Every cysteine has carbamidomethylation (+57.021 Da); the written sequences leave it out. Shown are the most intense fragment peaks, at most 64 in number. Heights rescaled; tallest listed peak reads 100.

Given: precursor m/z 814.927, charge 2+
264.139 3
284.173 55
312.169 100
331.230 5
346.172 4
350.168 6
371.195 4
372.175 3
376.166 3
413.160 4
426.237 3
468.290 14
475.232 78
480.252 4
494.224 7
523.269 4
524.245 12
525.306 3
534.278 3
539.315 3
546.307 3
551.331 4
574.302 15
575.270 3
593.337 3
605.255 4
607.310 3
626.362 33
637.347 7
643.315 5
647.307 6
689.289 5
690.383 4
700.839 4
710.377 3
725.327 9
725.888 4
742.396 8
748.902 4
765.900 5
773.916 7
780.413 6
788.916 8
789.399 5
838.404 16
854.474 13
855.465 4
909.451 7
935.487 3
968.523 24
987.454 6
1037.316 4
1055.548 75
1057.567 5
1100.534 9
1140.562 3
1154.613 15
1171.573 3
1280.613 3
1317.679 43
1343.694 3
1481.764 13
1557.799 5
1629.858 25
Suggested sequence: [+26.0157]-VWYVSNIDGTHIAK (prob. 0.85)
PTMs: an acetaldehyde adduct on the N-terminus | Bond coverage: 9 of 13 | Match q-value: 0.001 | Source protein: Glucose-6-phosphate isomerase (GPI, P06744) | Residues: 181-194 | Species: Homo sapiens
Identified fragments: 284.173 a2+, 312.169 b2+, 331.230 y3+, 350.168 internal-YVS, 371.195 y7++, 468.290 y4+, 475.232 b3+, 546.307 a4+, 551.331 y5-H2O+, 574.302 b4+, 626.362 y6+, 643.315 b5-H2O+, 854.474 y8+, 968.523 y9+, 1055.548 y10+, 1154.613 y11+, 1280.613 b11-H2O+, 1317.679 y12+

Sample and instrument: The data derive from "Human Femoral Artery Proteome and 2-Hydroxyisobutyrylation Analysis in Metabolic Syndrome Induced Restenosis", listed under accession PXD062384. Sampled organism(s): Homo sapiens. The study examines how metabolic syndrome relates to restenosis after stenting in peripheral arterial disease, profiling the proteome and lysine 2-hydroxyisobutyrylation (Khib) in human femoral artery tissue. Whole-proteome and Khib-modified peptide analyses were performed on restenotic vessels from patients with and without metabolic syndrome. The protease used was trypsin. Source instrument: timsTOF Pro. Fragment m/z values are singly charged equivalents where a charge could be assigned, and as recorded otherwise.